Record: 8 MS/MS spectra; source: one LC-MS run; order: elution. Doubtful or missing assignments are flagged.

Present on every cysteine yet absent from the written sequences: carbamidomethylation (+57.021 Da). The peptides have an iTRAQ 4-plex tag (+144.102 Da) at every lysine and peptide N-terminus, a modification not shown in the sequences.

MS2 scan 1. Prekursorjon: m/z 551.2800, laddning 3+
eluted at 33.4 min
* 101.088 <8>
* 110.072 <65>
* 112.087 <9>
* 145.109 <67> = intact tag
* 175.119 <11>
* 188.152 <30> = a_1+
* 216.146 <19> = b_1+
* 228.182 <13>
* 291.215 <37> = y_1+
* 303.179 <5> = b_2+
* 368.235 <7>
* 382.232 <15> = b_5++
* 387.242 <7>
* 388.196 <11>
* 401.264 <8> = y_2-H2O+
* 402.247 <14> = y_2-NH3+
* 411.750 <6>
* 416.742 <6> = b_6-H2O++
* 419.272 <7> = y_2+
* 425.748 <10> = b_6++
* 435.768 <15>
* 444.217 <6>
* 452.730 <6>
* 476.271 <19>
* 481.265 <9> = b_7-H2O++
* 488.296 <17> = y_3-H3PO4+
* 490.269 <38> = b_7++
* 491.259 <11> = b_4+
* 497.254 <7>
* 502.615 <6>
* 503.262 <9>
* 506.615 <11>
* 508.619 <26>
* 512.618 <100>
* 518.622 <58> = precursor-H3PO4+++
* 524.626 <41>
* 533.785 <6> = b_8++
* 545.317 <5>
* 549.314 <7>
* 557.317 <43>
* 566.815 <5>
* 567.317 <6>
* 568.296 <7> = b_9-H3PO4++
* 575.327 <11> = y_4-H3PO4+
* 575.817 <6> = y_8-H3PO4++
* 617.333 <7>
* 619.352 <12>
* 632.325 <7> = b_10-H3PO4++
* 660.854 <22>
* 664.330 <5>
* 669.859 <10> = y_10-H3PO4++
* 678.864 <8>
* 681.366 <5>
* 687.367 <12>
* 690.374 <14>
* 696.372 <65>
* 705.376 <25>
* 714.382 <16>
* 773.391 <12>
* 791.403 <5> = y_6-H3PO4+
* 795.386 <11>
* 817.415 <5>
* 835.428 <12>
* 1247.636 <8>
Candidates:
- ASTSKSESS[Phospho]QK: fairly confident, 95%

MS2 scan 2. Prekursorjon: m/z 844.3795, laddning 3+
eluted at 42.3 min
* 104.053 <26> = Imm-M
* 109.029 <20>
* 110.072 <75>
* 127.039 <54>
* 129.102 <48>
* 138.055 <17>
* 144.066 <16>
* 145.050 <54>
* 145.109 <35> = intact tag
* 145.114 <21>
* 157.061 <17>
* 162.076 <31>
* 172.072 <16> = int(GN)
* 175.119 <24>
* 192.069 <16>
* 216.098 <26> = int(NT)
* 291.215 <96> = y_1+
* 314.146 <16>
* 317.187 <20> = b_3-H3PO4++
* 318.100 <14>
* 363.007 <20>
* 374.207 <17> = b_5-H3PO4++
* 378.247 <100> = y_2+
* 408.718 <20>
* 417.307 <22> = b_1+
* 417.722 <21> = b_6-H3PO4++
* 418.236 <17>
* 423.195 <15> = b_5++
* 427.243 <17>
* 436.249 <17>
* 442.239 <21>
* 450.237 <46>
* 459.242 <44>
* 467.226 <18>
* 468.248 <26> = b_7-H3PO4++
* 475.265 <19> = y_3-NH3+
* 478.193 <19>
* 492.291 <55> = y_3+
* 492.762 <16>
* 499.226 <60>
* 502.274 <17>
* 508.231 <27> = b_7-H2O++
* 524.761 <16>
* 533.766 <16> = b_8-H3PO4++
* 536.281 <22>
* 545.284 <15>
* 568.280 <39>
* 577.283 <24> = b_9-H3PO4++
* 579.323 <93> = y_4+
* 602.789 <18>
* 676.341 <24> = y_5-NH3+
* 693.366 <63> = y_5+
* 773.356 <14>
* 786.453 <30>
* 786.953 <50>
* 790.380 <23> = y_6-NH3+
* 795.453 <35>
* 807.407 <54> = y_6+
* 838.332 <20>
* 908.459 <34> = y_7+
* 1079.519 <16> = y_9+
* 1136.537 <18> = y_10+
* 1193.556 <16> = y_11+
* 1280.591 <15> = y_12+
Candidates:
- KM[Oxidation]S[Phospho]GGSTMSSGGGNTNNSNSK: confident, 98%

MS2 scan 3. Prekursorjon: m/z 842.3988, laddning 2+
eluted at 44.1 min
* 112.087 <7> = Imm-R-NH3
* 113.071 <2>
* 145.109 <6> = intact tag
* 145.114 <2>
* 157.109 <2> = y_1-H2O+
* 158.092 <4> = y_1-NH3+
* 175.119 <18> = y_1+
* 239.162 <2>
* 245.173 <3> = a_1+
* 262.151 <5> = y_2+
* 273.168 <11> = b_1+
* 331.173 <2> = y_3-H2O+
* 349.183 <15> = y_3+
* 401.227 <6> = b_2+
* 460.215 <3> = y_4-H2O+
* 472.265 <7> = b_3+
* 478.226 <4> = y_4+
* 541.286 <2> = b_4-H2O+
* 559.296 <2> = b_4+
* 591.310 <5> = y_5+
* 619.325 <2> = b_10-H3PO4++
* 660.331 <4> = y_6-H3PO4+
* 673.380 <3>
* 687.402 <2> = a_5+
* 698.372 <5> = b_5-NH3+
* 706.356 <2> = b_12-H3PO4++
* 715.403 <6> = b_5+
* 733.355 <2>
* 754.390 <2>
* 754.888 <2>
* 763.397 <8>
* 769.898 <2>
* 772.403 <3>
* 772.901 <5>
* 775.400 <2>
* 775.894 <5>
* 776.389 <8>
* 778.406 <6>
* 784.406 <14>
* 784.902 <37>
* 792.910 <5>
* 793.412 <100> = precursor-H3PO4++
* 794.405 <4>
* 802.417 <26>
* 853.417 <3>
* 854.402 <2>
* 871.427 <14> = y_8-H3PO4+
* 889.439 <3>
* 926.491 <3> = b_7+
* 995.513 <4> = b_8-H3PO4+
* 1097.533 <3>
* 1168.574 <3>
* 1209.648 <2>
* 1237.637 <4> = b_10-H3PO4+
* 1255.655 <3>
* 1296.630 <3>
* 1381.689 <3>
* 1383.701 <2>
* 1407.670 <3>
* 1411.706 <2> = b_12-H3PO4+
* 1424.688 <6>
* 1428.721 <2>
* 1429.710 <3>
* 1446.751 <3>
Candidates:
- QQASRPNS[Phospho]LESSR: confident, 99%

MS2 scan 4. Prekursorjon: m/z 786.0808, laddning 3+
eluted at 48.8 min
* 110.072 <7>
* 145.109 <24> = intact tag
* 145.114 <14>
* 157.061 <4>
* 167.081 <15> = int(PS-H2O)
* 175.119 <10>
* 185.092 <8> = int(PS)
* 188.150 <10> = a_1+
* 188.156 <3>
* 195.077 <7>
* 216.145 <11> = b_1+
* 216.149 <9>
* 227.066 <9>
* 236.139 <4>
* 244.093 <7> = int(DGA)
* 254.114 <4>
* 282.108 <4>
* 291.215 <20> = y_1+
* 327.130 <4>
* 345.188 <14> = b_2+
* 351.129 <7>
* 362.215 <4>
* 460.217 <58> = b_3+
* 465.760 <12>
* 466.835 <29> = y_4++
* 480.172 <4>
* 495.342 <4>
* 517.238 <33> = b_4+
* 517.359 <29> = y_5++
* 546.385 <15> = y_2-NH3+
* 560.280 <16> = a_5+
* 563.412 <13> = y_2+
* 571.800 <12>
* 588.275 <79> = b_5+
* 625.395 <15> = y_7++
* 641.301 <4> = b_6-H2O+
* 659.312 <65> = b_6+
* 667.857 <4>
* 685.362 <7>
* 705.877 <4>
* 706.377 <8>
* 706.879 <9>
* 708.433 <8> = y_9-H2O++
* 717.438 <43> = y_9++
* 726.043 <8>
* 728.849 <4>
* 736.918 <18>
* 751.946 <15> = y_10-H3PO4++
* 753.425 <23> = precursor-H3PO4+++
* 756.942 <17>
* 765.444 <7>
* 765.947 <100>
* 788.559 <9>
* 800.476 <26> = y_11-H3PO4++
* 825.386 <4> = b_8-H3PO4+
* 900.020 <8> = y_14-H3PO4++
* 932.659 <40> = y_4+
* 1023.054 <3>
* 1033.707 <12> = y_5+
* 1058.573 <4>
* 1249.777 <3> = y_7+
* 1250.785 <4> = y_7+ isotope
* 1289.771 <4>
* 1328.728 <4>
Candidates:
- AEDGAAPS[Phospho]PSSETPKKK: fairly confident, 95%

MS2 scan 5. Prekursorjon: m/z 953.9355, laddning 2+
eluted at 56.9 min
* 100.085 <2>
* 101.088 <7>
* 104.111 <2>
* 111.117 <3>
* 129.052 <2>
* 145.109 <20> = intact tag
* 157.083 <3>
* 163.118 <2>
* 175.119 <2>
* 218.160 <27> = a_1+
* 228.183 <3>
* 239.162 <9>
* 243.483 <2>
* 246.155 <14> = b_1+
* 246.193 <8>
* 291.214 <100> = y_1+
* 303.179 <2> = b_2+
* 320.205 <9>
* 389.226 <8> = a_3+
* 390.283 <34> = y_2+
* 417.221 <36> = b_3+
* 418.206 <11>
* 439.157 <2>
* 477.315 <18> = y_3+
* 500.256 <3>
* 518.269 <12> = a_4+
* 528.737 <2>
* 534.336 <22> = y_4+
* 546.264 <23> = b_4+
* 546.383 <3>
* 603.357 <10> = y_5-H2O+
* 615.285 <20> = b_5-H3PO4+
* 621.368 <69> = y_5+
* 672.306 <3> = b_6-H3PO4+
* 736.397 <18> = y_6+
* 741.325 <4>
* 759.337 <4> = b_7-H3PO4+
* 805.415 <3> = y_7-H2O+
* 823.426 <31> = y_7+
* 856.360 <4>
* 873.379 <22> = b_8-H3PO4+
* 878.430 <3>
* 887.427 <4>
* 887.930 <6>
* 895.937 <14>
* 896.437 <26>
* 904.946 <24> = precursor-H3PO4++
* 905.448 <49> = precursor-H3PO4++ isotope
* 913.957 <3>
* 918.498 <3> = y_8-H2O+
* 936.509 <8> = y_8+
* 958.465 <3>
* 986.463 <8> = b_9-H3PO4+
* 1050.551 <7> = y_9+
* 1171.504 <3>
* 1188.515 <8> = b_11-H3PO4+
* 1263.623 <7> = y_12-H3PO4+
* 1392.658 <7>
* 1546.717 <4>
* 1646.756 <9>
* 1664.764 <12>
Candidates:
- TGNES[Phospho]GSNLSDSGSVK: tentative, 60%
- TGNESGS[Phospho]NLSDSGSVK: tentative, 40%
These differ only in where the modification sits.

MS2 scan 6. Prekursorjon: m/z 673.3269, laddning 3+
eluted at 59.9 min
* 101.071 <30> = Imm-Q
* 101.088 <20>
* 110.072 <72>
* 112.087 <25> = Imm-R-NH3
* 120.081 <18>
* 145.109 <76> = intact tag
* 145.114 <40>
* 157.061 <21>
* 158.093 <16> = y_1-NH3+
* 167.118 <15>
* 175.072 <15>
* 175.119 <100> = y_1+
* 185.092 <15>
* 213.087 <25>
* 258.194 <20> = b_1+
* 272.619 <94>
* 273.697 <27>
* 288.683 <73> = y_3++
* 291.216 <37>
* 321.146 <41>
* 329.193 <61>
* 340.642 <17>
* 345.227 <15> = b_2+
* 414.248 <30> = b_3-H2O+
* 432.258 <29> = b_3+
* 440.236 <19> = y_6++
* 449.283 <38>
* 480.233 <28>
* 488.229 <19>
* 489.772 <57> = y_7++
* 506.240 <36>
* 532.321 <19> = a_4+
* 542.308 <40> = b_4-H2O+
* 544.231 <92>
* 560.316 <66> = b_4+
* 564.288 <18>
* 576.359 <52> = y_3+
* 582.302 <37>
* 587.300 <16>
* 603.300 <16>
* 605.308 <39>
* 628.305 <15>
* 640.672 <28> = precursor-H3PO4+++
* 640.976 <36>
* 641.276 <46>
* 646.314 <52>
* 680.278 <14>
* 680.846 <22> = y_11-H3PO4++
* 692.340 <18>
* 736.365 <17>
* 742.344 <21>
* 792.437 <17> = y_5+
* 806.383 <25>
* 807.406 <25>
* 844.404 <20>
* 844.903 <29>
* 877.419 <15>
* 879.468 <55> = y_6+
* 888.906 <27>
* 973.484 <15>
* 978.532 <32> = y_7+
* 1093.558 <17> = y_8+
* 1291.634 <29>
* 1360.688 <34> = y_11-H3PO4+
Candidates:
- LSSQPS[Phospho]TDVSTDKER: leaning, 65%
- LSSQPST[Phospho]DVSTDKER: doubtful, 35%
These differ only in where the modification sits.

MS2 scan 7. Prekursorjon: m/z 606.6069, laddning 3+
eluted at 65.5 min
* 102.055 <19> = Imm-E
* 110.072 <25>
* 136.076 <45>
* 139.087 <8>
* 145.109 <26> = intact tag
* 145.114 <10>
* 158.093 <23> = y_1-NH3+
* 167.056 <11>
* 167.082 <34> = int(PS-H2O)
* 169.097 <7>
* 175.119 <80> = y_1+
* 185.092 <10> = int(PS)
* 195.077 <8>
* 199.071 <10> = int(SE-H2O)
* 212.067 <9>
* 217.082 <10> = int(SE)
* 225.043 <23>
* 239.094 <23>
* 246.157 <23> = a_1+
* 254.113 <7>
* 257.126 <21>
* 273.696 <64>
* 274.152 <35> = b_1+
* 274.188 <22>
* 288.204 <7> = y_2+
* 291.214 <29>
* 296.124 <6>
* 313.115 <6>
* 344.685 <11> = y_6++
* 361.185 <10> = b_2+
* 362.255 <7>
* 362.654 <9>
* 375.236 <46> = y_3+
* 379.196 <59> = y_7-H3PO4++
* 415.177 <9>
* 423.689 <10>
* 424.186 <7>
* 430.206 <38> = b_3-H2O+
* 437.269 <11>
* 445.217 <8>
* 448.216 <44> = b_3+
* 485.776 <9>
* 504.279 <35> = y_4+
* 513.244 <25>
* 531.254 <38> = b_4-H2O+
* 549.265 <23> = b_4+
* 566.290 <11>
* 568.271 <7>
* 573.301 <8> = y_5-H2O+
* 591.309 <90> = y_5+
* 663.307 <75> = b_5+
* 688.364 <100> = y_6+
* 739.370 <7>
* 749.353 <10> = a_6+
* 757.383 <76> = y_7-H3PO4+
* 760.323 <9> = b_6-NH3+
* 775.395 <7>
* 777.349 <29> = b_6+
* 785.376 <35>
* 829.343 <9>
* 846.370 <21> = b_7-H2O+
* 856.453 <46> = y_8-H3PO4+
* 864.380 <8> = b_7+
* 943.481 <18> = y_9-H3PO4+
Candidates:
- ESSTNNSVS[Phospho]PSESLR: confident, 99%

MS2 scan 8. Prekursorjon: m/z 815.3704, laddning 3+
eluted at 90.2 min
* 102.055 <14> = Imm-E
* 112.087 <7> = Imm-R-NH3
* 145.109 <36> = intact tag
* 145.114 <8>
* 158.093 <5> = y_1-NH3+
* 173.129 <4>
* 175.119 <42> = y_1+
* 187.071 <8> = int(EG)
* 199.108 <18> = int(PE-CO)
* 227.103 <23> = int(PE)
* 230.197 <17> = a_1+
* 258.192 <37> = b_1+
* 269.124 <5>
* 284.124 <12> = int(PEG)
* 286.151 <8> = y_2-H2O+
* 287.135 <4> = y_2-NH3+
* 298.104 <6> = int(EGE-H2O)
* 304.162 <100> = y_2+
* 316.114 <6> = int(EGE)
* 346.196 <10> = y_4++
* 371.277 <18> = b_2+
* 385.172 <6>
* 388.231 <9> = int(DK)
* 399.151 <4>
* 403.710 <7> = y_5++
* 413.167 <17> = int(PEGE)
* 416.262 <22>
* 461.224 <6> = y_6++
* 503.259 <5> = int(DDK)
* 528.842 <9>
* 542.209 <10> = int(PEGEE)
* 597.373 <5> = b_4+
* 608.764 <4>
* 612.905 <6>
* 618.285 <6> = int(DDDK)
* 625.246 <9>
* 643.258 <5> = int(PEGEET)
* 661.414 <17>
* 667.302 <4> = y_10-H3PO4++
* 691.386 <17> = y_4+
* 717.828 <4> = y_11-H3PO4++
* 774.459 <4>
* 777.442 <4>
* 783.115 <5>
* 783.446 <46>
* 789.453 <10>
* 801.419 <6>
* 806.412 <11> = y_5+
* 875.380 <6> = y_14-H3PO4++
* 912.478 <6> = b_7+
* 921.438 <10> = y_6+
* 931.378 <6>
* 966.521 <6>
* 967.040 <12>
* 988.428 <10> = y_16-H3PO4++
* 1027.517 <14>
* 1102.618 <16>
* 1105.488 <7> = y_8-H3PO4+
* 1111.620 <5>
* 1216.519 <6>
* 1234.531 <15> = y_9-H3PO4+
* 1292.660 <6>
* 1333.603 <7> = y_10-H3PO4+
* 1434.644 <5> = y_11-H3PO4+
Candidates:
- LLPEGEETVES[Phospho]DDDKDER: confident, 99%

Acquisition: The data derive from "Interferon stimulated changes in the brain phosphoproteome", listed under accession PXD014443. Sample species: Mus musculus. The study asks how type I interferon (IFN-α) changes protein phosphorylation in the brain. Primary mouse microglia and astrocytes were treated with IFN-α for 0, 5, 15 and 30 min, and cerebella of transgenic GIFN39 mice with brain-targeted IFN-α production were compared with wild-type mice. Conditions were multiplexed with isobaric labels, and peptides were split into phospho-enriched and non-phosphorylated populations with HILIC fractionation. Experimental condition: material: primary astrocytes; extract: singly phosphorylated peptides; fraction: 2. Digestion of the proteins employed trypsin. The instrument was Q Exactive.